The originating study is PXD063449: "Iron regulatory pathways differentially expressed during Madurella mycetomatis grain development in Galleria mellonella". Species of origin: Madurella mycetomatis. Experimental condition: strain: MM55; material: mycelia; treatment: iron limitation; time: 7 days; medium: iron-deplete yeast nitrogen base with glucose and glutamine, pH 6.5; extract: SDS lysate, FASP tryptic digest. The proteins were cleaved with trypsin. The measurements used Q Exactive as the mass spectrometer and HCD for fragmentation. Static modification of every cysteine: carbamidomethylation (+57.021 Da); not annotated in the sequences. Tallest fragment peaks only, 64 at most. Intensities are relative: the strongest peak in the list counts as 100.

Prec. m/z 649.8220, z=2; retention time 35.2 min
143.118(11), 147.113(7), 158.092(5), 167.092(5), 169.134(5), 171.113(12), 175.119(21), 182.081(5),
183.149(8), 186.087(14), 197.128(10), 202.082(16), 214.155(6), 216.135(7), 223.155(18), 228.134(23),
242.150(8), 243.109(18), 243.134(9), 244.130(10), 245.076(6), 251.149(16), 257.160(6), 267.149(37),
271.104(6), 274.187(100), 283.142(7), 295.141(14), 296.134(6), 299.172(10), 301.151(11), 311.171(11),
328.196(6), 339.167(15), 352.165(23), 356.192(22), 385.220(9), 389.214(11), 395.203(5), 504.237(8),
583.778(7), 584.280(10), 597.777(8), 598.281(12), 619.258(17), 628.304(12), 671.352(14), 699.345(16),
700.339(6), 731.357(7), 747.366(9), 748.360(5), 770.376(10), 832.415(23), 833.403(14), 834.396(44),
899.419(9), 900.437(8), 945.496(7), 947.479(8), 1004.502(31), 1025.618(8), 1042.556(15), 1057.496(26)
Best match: FFGLSKDDDVR, confident
PTMs: none | Molecular formula: C58H87N15O19 | Monoisotopic mass: 1297.6303 Da | Share of listed intensity explained: 37% | Bond coverage: 8 of 10 | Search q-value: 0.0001 | Taxon: Madurella mycetomatis | Observed mass: 1297.629 Da
Identified fragments:
143.118(11) "?", 147.113(7) "?", 158.092(5) "y1-NH3", 167.092(5) "?", 169.134(5) "?", 171.113(12) "?", 175.119(21) "y1", 182.081(5) "?",
183.149(8) "?", 186.087(14) "?", 197.128(10) "?", 202.082(16) "?", 214.155(6) "?", 216.135(7) "?", 223.155(18) "?", 228.134(23) "?",
242.150(8) "?", 243.109(18) "?", 243.134(9) "?", 244.130(10) "?", 245.076(6) "?", 251.149(16) "?", 257.160(6) "y2-NH3", 267.149(37) "a2",
271.104(6) "?", 274.187(100) "y2", 283.142(7) "?", 295.141(14) "b2", 296.134(6) "?", 299.172(10) "?", 301.151(11) "?", 311.171(11) "?",
328.196(6) "?", 339.167(15) "?", 352.165(23) "b3", 356.192(22) "?", 385.220(9) "?", 389.214(11) "y3", 395.203(5) "?", 504.237(8) "y4",
583.778(7) "?", 584.280(10) "?", 597.777(8) "?", 598.281(12) "?", 619.258(17) "?", 628.304(12) "?", 671.352(14) "?", 699.345(16) "?",
700.339(6) "?", 731.357(7) "?", 747.366(9) "y6", 748.360(5) "?", 770.376(10) "?", 832.415(23) "?", 833.403(14) "?", 834.396(44) "y7",
899.419(9) "?", 900.437(8) "?", 945.496(7) "?", 947.479(8) "y8", 1004.502(31) "y9", 1025.618(8) "?", 1042.556(15) "?", 1057.496(26) "?"